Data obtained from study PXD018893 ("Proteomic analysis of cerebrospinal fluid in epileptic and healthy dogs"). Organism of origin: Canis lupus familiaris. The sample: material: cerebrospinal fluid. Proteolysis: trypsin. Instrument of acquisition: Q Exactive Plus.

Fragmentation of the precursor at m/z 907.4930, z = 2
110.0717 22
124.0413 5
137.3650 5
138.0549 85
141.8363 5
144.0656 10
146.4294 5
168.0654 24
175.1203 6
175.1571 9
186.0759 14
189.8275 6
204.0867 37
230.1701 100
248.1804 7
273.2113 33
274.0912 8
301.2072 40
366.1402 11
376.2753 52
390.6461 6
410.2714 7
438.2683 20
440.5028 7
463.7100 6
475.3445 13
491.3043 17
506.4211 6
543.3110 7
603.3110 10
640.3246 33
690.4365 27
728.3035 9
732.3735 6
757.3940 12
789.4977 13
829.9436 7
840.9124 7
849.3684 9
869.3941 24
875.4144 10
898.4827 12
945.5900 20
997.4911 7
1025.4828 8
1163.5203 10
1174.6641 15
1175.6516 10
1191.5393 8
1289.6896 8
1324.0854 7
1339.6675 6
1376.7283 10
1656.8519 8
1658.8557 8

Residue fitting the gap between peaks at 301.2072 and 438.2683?
Gap: 137.0611 | Match: histidine (H) | Residue mass: 137.0589

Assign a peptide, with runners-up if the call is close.
(tmt)-AHSDGGDGVVSQVK(tmt) (confidence 0.99)

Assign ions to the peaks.
110.07 -> immonium H, 230.17 -> whole tag, 273.21 -> a1, 301.21 -> b1, 376.28 -> y1, 410.27 -> a2, 438.27 -> b2, 463.71 -> b8^2, 475.34 -> y2, 640.32 -> b4, 690.44 -> y4, 757.39 -> y13^2, 789.50 -> y5, 869.39 -> b7, 898.48 -> p-18^2, 945.59 -> y7, 997.49 -> a9, 1025.48 -> b9, 1174.66 -> y10, 1289.69 -> y11, 1376.73 -> y12

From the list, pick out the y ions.
y1, y2, y4, y5, y7, y10, y11, y12 and y13.

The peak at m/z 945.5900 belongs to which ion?
m/z 945.5900 is due to y7, that is, the last 7 residues (GVVSQVK), charge 1+.

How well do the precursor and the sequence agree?
From the calculated m/z, 907.4941, an error of -1.2 ppm follows.